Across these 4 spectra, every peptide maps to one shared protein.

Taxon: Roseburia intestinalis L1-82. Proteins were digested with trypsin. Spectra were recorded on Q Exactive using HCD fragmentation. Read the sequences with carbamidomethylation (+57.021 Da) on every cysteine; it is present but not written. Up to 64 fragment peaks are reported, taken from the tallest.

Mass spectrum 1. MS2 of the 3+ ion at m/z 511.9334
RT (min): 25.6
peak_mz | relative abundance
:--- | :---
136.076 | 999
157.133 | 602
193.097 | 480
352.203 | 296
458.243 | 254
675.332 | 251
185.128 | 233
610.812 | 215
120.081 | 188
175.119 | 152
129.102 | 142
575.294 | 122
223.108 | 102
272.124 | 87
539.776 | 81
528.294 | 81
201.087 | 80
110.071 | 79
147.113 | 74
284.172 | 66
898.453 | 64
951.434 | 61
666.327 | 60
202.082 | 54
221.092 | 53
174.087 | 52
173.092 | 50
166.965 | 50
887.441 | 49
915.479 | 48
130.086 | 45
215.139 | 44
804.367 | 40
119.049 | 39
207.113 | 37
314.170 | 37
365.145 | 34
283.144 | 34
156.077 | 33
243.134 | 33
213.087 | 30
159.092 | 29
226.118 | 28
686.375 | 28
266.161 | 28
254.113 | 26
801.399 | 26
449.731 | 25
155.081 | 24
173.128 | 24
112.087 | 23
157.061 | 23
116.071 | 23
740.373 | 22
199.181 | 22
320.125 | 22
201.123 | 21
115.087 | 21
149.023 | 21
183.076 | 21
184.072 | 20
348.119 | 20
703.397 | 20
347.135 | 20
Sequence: ALEAAYPDWSVRR
Est. probability: 0.99
Fragment assignments: Imm-R-NH3 at 112.087, Imm-Y at 136.076, a2 at 157.133, Imm-W at 159.092, EA-CO internal at 173.092, y1 at 175.119, EA-H2O internal at 183.076, b2 at 185.128, EA internal at 201.087, PD internal at 213.087, LE-CO internal at 215.139, LE internal at 243.134, EAA-H2O internal at 254.113, EAA internal at 272.124, b3 at 314.170, y5^2 at 352.203, y7-NH3^2 at 449.731, y7^2 at 458.243, y8^2 at 539.776, y9^2 at 575.294, y10^2 at 610.812, y11-H2O^2 at 666.327, y11^2 at 675.332, y5-NH3 at 686.375, y5 at 703.397, y6-NH3 at 801.399, y7-NH3 at 898.453, y7 at 915.479

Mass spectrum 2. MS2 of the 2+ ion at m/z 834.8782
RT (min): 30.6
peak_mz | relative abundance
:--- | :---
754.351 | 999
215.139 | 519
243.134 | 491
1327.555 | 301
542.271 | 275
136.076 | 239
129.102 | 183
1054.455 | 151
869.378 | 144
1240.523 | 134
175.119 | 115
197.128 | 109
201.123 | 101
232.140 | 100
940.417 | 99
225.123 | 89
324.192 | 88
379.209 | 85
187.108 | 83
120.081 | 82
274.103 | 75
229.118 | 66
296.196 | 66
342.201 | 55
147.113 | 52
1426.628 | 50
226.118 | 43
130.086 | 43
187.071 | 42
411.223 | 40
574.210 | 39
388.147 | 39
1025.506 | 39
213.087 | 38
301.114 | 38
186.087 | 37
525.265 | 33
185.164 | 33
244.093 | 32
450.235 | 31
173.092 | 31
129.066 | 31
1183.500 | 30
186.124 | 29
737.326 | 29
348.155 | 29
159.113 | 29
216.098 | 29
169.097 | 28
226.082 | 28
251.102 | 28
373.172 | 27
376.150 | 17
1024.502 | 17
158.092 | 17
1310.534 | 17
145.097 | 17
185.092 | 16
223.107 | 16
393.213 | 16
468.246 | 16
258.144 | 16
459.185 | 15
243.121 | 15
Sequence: ELVSGENADPDYFGR
Est. probability: 0.99
Fragment assignments: Imm-F at 120.081, Imm-Y at 136.076, y1-NH3 at 158.092, VS-CO internal at 159.113, VS-H2O internal at 169.097, y1 at 175.119, DP-CO internal at 185.092, NA internal at 186.087, GE internal at 187.071, VS internal at 187.108, DP internal at 213.087, a2 at 215.139, EN-CO internal at 216.098, b2-H2O at 225.123, EN-H2O internal at 226.082, y2 at 232.140, b2 at 243.134, EN internal at 244.093, SGE internal at 274.103, GEN internal at 301.114, b3-H2O at 324.192, b3 at 342.201, VSGE internal at 373.172, PDY internal at 376.150, y3 at 379.209, SGEN internal at 388.147, b4-H2O at 411.223, b5-H2O at 468.246, y4 at 542.271, y6-NH3 at 737.326, y6 at 754.351, y7 at 869.378, y8 at 940.417, y9 at 1054.455, y10 at 1183.500, y11 at 1240.523, y12-NH3 at 1310.534, y12 at 1327.555, y13 at 1426.628

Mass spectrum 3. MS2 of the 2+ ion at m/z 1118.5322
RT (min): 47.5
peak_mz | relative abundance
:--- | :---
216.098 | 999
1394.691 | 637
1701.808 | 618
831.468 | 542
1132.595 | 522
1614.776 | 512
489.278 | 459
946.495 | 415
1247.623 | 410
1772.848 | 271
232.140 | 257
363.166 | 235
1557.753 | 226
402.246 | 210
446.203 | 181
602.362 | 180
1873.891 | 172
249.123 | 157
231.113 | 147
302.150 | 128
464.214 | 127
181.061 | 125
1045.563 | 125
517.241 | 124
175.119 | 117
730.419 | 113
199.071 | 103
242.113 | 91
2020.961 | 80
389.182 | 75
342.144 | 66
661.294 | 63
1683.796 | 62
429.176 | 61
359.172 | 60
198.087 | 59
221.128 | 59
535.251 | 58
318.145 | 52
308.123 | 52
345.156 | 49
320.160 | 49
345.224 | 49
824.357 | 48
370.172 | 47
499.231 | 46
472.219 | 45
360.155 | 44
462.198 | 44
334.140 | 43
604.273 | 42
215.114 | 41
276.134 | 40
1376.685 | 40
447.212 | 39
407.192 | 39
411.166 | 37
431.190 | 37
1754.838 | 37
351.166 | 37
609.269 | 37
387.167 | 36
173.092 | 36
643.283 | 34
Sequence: SQFTASGYFDSVDTQISGLGR
Est. probability: 0.99
Fragment assignments: TA internal at 173.092, y1 at 175.119, b2-H2O at 198.087, b2-NH3 at 199.071, y2-NH3 at 215.114, b2 at 216.098, FT-CO internal at 221.128, FT-H2O internal at 231.113, y2 at 232.140, FT internal at 249.123, QF internal at 276.134, FTA-H2O internal at 302.150, SGY internal at 308.123, FTA internal at 320.160, b3-H2O at 345.156, y3 at 345.224, b3 at 363.166, y4 at 402.246, FTAS internal at 407.192, b4-H2O at 446.203, b4 at 464.214, y5 at 489.278, b5-H2O at 517.241, b5 at 535.251, y6 at 602.362, b6-H2O at 604.273, b7-H2O at 661.294, y7 at 730.419, b8-H2O at 824.357, y8 at 831.468, y9 at 946.495, y10 at 1045.563, y11 at 1132.595, y12 at 1247.623, y13-H2O at 1376.685, y13 at 1394.691, y14 at 1557.753, y15 at 1614.776, y16-H2O at 1683.796, y16 at 1701.808, y17-H2O at 1754.838, y17 at 1772.848, y18 at 1873.891, y19 at 2020.961

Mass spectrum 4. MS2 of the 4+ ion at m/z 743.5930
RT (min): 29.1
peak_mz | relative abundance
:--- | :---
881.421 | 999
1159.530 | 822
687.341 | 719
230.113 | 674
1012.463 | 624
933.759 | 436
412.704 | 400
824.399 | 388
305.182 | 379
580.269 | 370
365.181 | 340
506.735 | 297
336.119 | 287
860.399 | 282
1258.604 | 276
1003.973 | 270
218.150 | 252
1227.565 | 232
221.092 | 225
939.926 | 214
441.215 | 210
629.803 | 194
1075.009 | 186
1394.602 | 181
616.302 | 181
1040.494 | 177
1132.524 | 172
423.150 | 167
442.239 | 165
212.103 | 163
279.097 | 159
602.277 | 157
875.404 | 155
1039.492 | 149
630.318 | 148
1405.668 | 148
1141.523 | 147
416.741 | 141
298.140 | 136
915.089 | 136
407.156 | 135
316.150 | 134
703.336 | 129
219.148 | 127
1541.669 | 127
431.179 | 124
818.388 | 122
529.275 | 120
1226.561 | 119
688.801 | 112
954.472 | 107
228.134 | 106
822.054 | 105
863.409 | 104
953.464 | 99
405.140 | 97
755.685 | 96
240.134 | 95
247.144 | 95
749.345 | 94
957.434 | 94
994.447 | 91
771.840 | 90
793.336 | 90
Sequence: TAGYDSLDAAKEDGTAFVFMGHGTSHSAK
Est. probability: 0.99
Fragment assignments: b3-H2O at 212.103, y2 at 218.150, FV-CO internal at 219.148, GY internal at 221.092, b3 at 230.113, FV internal at 247.144, YD internal at 279.097, DSL-H2O internal at 298.140, y3 at 305.182, DSL internal at 316.150, GYD internal at 336.119, AGYD internal at 407.156, y8^2 at 412.704, GYDS internal at 423.150, DSLD internal at 431.179, y9^2 at 441.215, y4 at 442.239, y10^2 at 506.735, y5 at 529.275, y11^2 at 580.269, y12^2 at 629.803, y6 at 630.318, y7 at 687.341, b14-H2O^2 at 688.801, y13^2 at 703.336, y24^3 at 822.054, y8 at 824.399, y25^3 at 860.399, y9-H2O at 863.409, y17^2 at 875.404, y9 at 881.421, y27^3 at 933.759, y18^2 at 939.926, y28^3 at 957.434, y10-H2O at 994.447, y19^2 at 1003.973, y10 at 1012.463, y20^2 at 1039.492, y21^2 at 1075.009, y22^2 at 1132.524, y11-H2O at 1141.523, y11 at 1159.530, y12 at 1258.604, b14 at 1394.602, y13 at 1405.668

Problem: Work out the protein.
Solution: Cobalt chelatase (CbiK) (cbiK, C7GBL6).

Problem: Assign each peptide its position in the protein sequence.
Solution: ELVSGENADPDYFGR (111-125), ALEAAYPDWSVRR (169-181), TAGYDSLDAAKEDGTAFVFMGHGTSHSAK (283-311), SQFTASGYFDSVDTQISGLGR (385-405).

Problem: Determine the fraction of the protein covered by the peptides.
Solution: The peptides include 78 of the 562 residues of the protein (14%).